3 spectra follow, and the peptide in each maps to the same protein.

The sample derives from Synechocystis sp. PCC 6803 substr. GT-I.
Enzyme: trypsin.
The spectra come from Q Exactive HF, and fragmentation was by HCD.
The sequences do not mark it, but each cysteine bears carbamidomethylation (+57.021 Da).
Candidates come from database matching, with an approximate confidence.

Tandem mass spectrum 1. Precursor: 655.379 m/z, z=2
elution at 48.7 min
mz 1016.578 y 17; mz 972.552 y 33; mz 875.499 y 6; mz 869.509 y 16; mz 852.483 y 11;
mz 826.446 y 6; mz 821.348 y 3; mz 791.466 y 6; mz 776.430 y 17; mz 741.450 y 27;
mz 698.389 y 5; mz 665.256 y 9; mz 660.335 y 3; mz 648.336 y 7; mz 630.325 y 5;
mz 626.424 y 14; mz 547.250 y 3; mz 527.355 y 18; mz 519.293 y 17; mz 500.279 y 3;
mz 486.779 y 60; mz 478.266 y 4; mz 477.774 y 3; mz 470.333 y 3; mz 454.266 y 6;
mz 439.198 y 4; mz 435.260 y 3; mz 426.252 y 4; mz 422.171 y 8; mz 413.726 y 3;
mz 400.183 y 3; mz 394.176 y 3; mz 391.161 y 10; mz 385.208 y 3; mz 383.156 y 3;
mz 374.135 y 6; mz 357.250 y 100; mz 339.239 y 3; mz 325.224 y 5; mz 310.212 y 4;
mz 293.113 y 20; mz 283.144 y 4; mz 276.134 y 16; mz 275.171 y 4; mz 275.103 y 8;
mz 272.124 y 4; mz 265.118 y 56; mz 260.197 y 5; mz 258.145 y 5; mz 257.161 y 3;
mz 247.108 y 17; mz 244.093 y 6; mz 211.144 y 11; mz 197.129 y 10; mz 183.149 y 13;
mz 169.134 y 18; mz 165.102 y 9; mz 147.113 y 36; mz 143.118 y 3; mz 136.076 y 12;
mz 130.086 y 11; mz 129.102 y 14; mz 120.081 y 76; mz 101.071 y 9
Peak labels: 101.071 = imm. Q, 120.081 = imm. F, 129.102 = y1-H2O, 130.086 = y1-NH3, 147.113 = y1, 197.129 = a2, 257.161 = y2-H2O, 258.145 = y2-NH3, 275.171 = y2, 310.212 = a3, 325.224 = int(PVK), 435.260 = b4, 454.266 = int(PVKE), 477.774 = y8-H2O^2, 478.266 = y8-NH3^2, 486.779 = y8^2, 519.293 = y4, 630.325 = y5-H2O, 648.336 = y5, 698.389 = int(PVKEPF), 776.430 = y6, 791.466 = b7, 875.499 = y7, 972.552 = y8
Best hit: (pyro)-QLIPVKEPFQK (confident)
Apparently also in the isolation window: EYFQDVGIPIK, 2+, precursor 654.85. Ions: 260.197 = y2, 293.113 = b2, 357.250 = y3, 470.333 = y4, 527.355 = y5, 626.424 = y6, 741.450 = y7, 869.509 = y8, 1016.578 = y9

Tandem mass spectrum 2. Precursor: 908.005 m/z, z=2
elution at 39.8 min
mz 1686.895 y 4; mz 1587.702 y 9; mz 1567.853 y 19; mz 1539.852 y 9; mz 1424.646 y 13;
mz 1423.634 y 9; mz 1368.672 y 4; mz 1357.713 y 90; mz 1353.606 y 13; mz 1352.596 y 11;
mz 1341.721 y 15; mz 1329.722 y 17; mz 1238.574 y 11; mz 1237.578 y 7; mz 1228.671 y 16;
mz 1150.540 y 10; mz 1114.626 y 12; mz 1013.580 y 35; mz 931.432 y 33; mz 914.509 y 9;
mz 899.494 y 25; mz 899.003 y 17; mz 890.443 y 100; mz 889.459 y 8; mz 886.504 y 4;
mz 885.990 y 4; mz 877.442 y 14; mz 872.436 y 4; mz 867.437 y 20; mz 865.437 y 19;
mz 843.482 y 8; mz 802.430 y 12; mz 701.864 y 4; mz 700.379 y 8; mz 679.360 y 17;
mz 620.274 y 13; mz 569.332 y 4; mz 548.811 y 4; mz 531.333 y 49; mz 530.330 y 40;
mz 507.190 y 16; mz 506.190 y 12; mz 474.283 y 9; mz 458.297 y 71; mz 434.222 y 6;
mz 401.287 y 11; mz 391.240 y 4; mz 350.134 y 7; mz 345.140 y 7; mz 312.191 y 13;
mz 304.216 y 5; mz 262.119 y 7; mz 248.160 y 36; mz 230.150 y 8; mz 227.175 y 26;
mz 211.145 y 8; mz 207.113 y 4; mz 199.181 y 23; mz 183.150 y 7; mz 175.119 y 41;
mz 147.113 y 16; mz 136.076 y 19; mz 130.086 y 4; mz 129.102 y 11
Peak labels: 129.102 = y1-H2O, 130.086 = y1-NH3, 147.113 = y1, 230.150 = y2-H2O, 248.160 = y2, 312.191 = int(PLT), 345.140 = int(TNE), 458.297 = y4, 474.283 = b4, 548.811 = b10-H2O^2, 569.332 = y5-H2O, 679.360 = b12^2, 700.379 = b6, 802.430 = y7, 899.003 = parent-H2O^2, 899.494 = parent-NH3^2, 914.509 = b8, 1013.580 = b9, 1114.626 = b10, 1228.671 = b11, 1329.722 = a12, 1341.721 = y12, 1357.713 = b12, 1539.852 = a14, 1567.853 = b14
Best hit: FAVRPETLVTNEPLTK (confident)

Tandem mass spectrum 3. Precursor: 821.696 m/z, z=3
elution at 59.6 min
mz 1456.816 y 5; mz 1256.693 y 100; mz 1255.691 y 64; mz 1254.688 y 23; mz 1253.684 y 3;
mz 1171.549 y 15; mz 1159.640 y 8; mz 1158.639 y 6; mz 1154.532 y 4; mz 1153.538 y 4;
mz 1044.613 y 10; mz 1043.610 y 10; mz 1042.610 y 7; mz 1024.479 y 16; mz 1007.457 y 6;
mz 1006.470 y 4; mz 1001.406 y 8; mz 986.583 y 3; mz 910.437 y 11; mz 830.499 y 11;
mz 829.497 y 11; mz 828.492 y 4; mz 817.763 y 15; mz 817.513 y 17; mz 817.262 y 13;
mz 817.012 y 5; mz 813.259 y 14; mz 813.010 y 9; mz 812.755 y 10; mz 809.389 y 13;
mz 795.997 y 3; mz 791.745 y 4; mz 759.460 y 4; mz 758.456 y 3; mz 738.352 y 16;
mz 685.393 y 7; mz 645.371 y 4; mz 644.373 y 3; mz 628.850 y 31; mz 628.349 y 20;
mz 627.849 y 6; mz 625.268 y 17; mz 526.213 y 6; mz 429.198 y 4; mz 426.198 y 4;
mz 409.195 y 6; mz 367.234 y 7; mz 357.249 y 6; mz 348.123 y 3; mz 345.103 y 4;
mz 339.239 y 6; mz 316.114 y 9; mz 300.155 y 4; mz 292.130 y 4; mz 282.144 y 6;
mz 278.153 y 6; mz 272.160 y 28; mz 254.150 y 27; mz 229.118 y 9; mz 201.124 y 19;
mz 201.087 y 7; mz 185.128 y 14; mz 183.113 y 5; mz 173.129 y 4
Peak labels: 201.124 = a2, 229.118 = b2, 272.160 = a3, 278.153 = y2, 282.144 = b3-H2O, 300.155 = b3, 316.114 = int(AED), 345.103 = int(NDD), 348.123 = int(SEM), 409.195 = y3, 429.198 = b4, 526.213 = b5-H2O, 625.268 = y5, 738.352 = y6, 809.389 = y7, 910.437 = y8, 1001.406 = b9, 1006.470 = y9-H2O, 1007.457 = y9-NH3, 1024.479 = y9, 1153.538 = y10-H2O, 1154.532 = y10-NH3, 1171.549 = y10
Best hit: EVAEDLNDDYQFNTAISEMMK (confident)

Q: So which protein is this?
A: Leucine--tRNA ligase (leuS, P73274).

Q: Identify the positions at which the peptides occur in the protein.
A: QLIPVKEPFQK (559-569), FAVRPETLVTNEPLTK (692-707), EVAEDLNDDYQFNTAISEMMK (722-742).

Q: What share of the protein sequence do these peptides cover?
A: 6%, that is 48 of 869 residues.